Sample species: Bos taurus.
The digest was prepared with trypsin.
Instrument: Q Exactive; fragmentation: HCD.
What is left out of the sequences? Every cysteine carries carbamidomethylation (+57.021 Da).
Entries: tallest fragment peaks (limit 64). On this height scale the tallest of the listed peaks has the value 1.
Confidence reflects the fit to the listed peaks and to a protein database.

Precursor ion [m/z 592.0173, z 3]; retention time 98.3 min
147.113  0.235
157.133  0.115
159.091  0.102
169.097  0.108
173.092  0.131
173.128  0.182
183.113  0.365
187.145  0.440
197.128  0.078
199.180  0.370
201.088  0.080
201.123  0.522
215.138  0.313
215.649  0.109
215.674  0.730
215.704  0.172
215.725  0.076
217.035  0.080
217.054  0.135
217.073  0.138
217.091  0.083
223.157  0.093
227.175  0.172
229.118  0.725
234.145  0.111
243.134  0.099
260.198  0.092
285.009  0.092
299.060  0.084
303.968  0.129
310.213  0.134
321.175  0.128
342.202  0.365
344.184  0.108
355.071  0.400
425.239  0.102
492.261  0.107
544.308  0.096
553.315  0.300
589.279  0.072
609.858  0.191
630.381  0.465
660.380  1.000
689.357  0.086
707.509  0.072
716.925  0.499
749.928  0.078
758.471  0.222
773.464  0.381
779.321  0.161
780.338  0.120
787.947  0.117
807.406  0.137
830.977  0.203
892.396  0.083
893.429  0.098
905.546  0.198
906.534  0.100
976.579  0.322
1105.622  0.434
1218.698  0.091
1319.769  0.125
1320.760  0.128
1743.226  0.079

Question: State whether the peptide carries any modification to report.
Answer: The answer is no.

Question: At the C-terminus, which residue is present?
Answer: K = lysine.

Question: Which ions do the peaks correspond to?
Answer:
147.113	y1
234.145	y2
321.175	y3
630.381	y6
758.471	y7
905.546	y8
976.579	y9
1105.622	y10
553.315	y10^2
1218.698	y11
609.858	y11^2
660.380	y12^2
716.925	y13^2
773.464	y14^2
830.977	y15^2
229.118	b2
342.202	b3
544.308	y10-H2O^2
201.123	a2
173.092	internal EA-CO
187.145	internal IT-CO
197.128	internal PV
199.180	internal LI-CO
201.088	internal EA
215.138	internal IT
227.175	internal LI
243.134	internal IE
310.213	internal PVL

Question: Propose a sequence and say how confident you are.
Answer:
1. LDLITIEAFKPVLSSK - firm

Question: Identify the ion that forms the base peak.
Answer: That peak, m/z 660.380, is y12^2: the last 12 residues (TIEAFKPVLSSK), charge 2+.

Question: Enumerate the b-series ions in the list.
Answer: b2 and b3.

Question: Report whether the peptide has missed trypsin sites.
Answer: There are none.